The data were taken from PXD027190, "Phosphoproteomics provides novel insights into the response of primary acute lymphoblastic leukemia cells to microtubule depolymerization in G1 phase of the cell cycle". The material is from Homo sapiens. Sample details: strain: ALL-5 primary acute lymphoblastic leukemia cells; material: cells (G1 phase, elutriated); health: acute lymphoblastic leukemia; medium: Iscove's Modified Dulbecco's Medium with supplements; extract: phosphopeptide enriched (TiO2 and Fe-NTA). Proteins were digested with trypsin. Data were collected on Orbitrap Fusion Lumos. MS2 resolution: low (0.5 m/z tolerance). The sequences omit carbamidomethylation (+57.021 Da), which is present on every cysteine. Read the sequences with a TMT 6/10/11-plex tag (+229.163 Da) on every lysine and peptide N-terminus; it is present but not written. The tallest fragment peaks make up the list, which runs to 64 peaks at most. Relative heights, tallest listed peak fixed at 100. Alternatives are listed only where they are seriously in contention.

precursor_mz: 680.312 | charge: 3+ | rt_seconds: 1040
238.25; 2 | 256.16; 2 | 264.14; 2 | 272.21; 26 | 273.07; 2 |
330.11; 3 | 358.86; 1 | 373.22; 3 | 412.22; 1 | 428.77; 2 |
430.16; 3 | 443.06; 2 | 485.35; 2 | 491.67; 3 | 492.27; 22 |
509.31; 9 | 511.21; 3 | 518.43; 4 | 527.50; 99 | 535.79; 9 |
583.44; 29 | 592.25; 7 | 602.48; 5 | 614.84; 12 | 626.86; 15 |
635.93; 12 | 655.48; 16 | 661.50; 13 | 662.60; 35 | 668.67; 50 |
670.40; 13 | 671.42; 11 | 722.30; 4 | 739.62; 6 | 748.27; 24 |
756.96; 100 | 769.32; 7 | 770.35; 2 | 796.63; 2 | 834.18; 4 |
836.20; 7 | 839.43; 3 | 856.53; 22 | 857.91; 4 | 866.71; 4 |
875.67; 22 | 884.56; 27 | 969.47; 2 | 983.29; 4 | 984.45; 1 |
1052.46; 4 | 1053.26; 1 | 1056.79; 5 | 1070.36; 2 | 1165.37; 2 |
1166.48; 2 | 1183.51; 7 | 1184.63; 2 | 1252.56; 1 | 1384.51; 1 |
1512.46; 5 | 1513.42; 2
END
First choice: NS(ph)PNNM(ox)SLSNQPGTPR
How sure: 99%
Modifications: phosphorylation on S2 and oxidation on M6
Matched intensity: 72%
Cleavages seen: 12 of 15
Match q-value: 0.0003
Protein: Single-stranded DNA-binding protein 2 (SSBP2, P81877)
Position in protein: 320-335
Observed mass: 2037.914 Da
Assignments: 272.21 y2, 373.22 y3, 428.77 y8++, 430.16 y4, 485.35 y9++, 492.27 b6++, 509.31 y5-H2O, 511.21 b2, 527.50 y5, 535.79 b7++, 583.44 b8-H2O++, 592.25 b8++, 602.48 y11++, 626.86 b9-H2O++, 635.93 b9++, 655.48 y6, 722.30 b4, 748.27 b11-H2O++ or b11-NH3++, 756.96 b11++, 769.32 y7, 770.35 y7 isotope, 834.18 b13++, 856.53 y8, 875.67 b14-H2O++, 884.56 b14++, 969.47 y9, 983.29 b6, 984.45 b6 isotope, 1052.46 b7-H2O, 1053.26 b7-H2O isotope, 1056.79 y10, 1070.36 b7, 1183.51 b8, 1184.63 b8 isotope, 1384.51 b10